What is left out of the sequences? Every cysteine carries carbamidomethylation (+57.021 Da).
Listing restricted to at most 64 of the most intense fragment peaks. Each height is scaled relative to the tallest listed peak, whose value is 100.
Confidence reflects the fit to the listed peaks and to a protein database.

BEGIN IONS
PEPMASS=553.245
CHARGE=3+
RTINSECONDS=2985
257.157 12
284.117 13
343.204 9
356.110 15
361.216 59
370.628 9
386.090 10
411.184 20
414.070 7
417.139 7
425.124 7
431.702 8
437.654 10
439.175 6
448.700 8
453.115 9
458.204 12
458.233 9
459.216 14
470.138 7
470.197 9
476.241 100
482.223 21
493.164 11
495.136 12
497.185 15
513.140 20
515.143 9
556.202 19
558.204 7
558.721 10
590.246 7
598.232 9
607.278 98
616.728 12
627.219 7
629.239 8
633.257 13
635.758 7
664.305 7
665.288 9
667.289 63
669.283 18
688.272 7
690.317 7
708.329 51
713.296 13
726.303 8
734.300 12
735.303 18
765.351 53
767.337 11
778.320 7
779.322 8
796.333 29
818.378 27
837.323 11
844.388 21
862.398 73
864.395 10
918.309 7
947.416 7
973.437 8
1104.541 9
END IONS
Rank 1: FFENLNPMGNSMEK (60%)
Fragment assignments:
m/z 665.288: y6
m/z 765.351: b6
m/z 778.320: y7-H2O
m/z 779.322: y7-NH3
m/z 796.333: y7
m/z 844.388: b7-H2O
m/z 862.398: b7

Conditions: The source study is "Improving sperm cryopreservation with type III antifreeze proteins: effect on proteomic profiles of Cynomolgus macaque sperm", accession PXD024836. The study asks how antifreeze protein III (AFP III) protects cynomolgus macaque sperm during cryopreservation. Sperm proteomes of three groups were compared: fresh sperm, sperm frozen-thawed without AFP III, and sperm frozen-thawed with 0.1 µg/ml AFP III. The sample: organism: Macaca fascicularis; material: sperm. The protease used was trypsin. Which instrument? timsTOF Pro.